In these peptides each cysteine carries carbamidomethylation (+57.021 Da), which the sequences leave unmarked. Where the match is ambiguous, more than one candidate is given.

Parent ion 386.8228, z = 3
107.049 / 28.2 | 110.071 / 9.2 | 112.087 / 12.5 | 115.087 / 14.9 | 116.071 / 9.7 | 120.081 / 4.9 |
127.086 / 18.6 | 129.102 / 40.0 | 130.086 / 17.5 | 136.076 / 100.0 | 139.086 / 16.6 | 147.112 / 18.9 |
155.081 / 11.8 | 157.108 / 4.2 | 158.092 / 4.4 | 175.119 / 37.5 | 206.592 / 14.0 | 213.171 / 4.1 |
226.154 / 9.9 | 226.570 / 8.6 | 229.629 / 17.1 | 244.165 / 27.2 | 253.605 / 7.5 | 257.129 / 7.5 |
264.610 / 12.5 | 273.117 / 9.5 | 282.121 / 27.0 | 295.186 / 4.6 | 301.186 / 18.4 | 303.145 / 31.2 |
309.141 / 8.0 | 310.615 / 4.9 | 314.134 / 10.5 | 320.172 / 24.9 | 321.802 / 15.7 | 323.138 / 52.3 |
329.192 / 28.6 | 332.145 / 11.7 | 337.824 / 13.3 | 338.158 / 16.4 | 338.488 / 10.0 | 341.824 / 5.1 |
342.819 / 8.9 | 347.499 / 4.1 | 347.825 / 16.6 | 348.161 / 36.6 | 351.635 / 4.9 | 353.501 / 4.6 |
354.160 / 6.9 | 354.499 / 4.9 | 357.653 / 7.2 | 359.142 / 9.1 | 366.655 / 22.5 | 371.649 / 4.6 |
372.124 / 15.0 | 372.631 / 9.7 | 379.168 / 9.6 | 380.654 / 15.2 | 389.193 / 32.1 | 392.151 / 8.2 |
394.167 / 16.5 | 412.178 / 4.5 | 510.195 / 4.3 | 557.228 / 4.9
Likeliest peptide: RY(+79.97)NINY(+79.97)R - possible
Fragment annotation:
107.049 / 28.2 "unknown" | 110.071 / 9.2 "unknown" | 112.087 / 12.5 "immonium R-17" | 115.087 / 14.9 "unknown" | 116.071 / 9.7 "unknown" | 120.081 / 4.9 "unknown" |
127.086 / 18.6 "unknown" | 129.102 / 40.0 "unknown" | 130.086 / 17.5 "unknown" | 136.076 / 100.0 "immonium Y" | 139.086 / 16.6 "unknown" | 147.112 / 18.9 "unknown" |
155.081 / 11.8 "unknown" | 157.108 / 4.2 "y1-18" | 158.092 / 4.4 "y1-17" | 175.119 / 37.5 "y1" | 206.592 / 14.0 "unknown" | 213.171 / 4.1 "unknown" |
226.154 / 9.9 "unknown" | 226.570 / 8.6 "unknown" | 229.629 / 17.1 "unknown" | 244.165 / 27.2 "unknown" | 253.605 / 7.5 "unknown" | 257.129 / 7.5 "unknown" |
264.610 / 12.5 "unknown" | 273.117 / 9.5 "unknown" | 282.121 / 27.0 "unknown" | 295.186 / 4.6 "unknown" | 301.186 / 18.4 "unknown" | 303.145 / 31.2 "unknown" |
309.141 / 8.0 "unknown" | 310.615 / 4.9 "unknown" | 314.134 / 10.5 "b4^2" | 320.172 / 24.9 "unknown" | 321.802 / 15.7 "unknown" | 323.138 / 52.3 "y4^2" |
329.192 / 28.6 "unknown" | 332.145 / 11.7 "unknown" | 337.824 / 13.3 "unknown" | 338.158 / 16.4 "unknown" | 338.488 / 10.0 "unknown" | 341.824 / 5.1 "unknown" |
342.819 / 8.9 "unknown" | 347.499 / 4.1 "unknown" | 347.825 / 16.6 "unknown" | 348.161 / 36.6 "unknown" | 351.635 / 4.9 "unknown" | 353.501 / 4.6 "unknown" |
354.160 / 6.9 "p-98^3" | 354.499 / 4.9 "unknown" | 357.653 / 7.2 "unknown" | 359.142 / 9.1 "unknown" | 366.655 / 22.5 "unknown" | 371.649 / 4.6 "y5-17^2" |
372.124 / 15.0 "unknown" | 372.631 / 9.7 "unknown" | 379.168 / 9.6 "unknown" | 380.654 / 15.2 "unknown" | 389.193 / 32.1 "unknown" | 392.151 / 8.2 "unknown" |
394.167 / 16.5 "unknown" | 412.178 / 4.5 "unknown" | 510.195 / 4.3 "unknown" | 557.228 / 4.9 "unknown"

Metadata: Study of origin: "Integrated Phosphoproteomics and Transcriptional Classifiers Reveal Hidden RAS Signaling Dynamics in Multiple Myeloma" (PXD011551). Sample source (organism): Homo sapiens. The protein sample was treated with trypsin for digestion. The mass spectrometer used was Q Exactive Plus, with HCD as the fragmentation method.